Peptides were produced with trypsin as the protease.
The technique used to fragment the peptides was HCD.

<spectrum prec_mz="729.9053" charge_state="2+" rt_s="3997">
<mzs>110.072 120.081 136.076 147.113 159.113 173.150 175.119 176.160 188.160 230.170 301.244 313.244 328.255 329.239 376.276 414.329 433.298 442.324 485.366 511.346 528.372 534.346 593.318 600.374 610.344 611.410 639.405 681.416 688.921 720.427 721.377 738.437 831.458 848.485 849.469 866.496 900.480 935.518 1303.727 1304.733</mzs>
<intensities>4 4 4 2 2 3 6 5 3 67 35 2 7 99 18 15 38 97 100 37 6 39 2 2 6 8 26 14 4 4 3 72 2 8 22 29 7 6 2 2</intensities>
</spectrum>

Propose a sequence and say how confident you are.
(+229.16)-VIC(+47.98)QGFTGK(+229.16)
Assignment confidence: 90%
Runners-up: -

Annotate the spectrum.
[(376.28, "y1"), (433.30, "y2"), (534.35, "y3"), (681.42, "y4"), (738.44, "y5"), (866.50, "y6"), (329.24, "b1"), (442.32, "b2"), (593.32, "b3"), (721.38, "b4"), (720.43, "y5-H2O"), (848.49, "y6-H2O"), (849.47, "y6-NH3"), (301.24, "a1"), (414.33, "a2"), (120.08, "imm(F)"), (230.17, "whole tag")]